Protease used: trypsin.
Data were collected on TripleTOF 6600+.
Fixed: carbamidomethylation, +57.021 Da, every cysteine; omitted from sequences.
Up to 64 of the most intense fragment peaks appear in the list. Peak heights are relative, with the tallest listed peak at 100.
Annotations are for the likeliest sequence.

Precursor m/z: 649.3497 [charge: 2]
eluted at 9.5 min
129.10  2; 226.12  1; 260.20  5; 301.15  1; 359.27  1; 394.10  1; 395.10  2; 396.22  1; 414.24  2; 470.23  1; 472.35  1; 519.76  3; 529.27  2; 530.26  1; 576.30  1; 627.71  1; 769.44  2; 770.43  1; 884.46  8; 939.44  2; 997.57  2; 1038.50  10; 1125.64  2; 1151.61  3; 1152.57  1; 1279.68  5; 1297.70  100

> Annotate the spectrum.
y2 at 260.20, y3 at 359.27, y4 at 472.35, y6 at 769.44, y7 at 884.46, y8 at 997.57, y9 at 1125.64, b3 at 301.15, b4 at 414.24, b5 at 529.27, b8 at 939.44, b8++ at 470.23, b9 at 1038.50, b9++ at 519.76, b10 at 1151.61, b10++ at 576.30, y1-H2O at 129.10, b4-H2O at 396.22, prec at 1297.70

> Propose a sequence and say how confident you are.
GDKIDHCIVIK
Confidence in the match: firm
Alternatives: none

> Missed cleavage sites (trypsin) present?
Missed cleavages: 1; C-terminal to K3.

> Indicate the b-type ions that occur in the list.
b3, b4, b5, b8, b9 and b10.

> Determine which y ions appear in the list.
y2, y3, y4, y6, y7, y8 and y9.

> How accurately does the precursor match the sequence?
The calculated m/z comes out at 649.3503, for an error of -0.9 ppm.